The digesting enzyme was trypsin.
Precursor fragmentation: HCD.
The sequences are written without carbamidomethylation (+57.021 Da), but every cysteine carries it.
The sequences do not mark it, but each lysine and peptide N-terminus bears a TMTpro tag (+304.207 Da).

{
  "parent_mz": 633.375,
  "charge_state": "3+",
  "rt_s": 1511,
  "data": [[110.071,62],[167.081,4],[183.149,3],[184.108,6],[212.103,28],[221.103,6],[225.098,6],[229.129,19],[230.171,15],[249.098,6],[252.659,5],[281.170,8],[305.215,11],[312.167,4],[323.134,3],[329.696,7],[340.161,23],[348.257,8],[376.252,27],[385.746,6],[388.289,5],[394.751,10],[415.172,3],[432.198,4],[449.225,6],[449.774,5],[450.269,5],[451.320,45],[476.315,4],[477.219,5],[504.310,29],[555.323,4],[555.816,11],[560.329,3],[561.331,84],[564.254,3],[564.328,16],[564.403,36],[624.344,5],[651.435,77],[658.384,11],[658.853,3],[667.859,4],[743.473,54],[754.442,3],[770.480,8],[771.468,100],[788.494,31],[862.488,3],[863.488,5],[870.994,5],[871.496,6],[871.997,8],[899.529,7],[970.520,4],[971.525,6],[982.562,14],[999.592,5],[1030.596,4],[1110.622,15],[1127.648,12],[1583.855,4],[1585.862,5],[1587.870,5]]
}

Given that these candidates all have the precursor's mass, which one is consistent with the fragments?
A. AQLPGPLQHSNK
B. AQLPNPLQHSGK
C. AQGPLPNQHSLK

The answer is C.

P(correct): 99%
Fragment matches: {"110.071": "immonium H", "184.108": "internal PN-CO", "212.103": "internal PN", "225.098": "internal HS", "305.215": "intact tag", "340.161": "internal PNQ", "348.257": "a(1)", "376.252": "b(1)", "385.746": "y(4)-H2O²⁺", "394.751": "y(4)²⁺", "449.774": "y(5)-H2O²⁺", "450.269": "y(5)-NH3²⁺", "451.320": "y(1)", "476.315": "a(2)", "477.219": "internal PNQH", "504.310": "b(2)", "555.323": "y(7)-H2O²⁺", "555.816": "y(7)-NH3²⁺", "561.331": "b(3)", "564.254": "internal PNQHS", "564.328": "y(7)²⁺", "564.403": "y(2)", "624.344": "b(9)²⁺", "651.435": "y(3)", "658.384": "b(4)", "658.853": "b(10)-H2O²⁺", "667.859": "b(10)²⁺", "743.473": "a(5)", "754.442": "b(5)-NH3", "770.480": "y(4)-H2O", "771.468": "b(5)", "788.494": "y(4)", "899.529": "y(5)-NH3", "982.562": "b(7)", "1030.596": "y(6)", "1110.622": "b(8)", "1127.648": "y(7)"}